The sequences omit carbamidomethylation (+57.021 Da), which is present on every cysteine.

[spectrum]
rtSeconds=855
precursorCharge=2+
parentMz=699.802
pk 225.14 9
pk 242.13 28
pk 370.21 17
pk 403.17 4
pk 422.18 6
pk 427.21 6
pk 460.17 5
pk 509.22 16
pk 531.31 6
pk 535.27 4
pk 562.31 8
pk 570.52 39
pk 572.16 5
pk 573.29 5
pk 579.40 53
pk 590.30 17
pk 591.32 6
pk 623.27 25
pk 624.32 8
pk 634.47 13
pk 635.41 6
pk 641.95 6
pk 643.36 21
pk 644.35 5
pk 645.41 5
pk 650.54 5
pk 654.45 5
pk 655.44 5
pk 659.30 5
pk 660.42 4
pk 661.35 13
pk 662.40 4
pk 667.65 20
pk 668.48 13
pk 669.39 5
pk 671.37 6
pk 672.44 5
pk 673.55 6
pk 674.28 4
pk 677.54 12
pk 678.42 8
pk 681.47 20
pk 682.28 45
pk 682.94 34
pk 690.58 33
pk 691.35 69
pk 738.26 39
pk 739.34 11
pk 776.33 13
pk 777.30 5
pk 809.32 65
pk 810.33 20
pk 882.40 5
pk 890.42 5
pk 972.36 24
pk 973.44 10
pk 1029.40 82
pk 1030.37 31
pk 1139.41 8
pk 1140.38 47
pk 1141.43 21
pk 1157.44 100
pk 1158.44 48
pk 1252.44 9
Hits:
1. LQQGYADNSCDK (confidence 99%)
PTMs: only the fixed ones
Molecular formula: C56H87N17O23S
Bonds covered: 9 of 11
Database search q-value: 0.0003
Stretches of unproven order: L1-Q2, C10-D11
Peak labels:
225.14	b2-NH3
242.13	b2
370.21	b3
422.18	y3
427.21	b4
509.22	y4
562.31	a5
572.16	b5-H2O
579.40	y10++
590.30	b5
591.32	b5 M+1
623.27	y5
624.32	y5 M+1
634.47	y11-H2O++
643.36	b6-H2O or y11++
661.35	b6
662.40	b6 M+1
690.58	precursor-H2O++
738.26	y6
739.34	y6 M+1
776.33	b7
777.30	b7 M+1
809.32	y7
810.33	y7 M+1
890.42	b8
972.36	y8
973.44	y8 M+1
1029.40	y9
1030.37	y9 M+1
1139.41	y10-H2O
1140.38	y10-NH3
1141.43	y10-NH3 M+1
1157.44	y10
1158.44	y10 M+1
1252.44	b11

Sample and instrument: Instrument = Orbitrap Fusion ETD; fragmentation = CID. Low-resolution MS/MS; allow 0.5 m/z on fragment masses. These are synthetic peptides, not a digest.